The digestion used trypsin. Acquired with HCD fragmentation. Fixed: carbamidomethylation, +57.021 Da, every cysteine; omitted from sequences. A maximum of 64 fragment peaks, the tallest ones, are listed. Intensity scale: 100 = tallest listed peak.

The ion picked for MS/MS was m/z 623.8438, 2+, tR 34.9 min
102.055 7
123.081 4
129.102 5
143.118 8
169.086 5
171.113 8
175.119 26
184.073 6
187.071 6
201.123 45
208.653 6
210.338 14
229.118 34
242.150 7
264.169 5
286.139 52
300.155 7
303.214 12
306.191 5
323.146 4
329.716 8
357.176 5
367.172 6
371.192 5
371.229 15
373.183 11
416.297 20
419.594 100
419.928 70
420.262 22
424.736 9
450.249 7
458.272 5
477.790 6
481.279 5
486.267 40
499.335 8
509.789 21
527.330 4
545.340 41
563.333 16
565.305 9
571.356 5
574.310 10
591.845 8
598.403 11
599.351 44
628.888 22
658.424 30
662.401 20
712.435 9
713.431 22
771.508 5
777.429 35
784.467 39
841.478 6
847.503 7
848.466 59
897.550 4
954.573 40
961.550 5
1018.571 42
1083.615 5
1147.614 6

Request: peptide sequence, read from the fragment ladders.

The precursor has m/z 623.8438 and charge 2+, which gives a neutral mass of 1245.673 Da.

We read the y series from the C-terminus, starting from water plus a proton (19.018):
y1 175.119: +156.101 = R
y2 303.214: +128.095 = K
y3 450.249: +147.035 = M(+15.99)
y4 563.333: +113.084 = L/I
y5 662.401: +99.068 = V
y6 777.429: +115.028 = D
y7 848.466: +71.037 = A
y8 961.550: +113.084 = L/I
y9 1018.571: +57.021 = G
y10 1147.614: +129.043 = E
MH+ exceeds the last y ion by 99.07, corresponding to V

b-ion ladder, read starting at the N-terminus, from a single proton (1.007):
b2 229.118: +228.111 = perhaps D + L/I, or E + V, or M + P (order unknown)
b3 286.139: +57.021 = G

Record: peptide VEGLADVIM(+15.99)KR, matched; mass 1245.675 Da, calculated. These steps cannot tell L from I.

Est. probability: 0.99
Interpreted peaks: 102.055 imm(E); 175.119 y1; 201.123 a2; 229.118 b2; 242.150 int(GLA); 286.139 b3; 300.155 int(EGL); 303.214 y2; 357.176 int(GLAD); 371.192 int(EGLA); 424.736 y7 2+; 450.249 y3; 477.790 y9-CH4SO 2+; 481.279 y8 2+; 499.335 y4-CH4SO; 509.789 y9 2+; 563.333 y4; 565.305 y10-H2O 2+; 574.310 y10 2+; 591.845 parent-CH4SO 2+; 598.403 y5-CH4SO; 662.401 y5; 713.431 y6-CH4SO; 777.429 y6; 784.467 y7-CH4SO; 848.466 y7; 897.550 y8-CH4SO; 954.573 y9-CH4SO; 961.550 y8; 1018.571 y9; 1083.615 y10-CH4SO; 1147.614 y10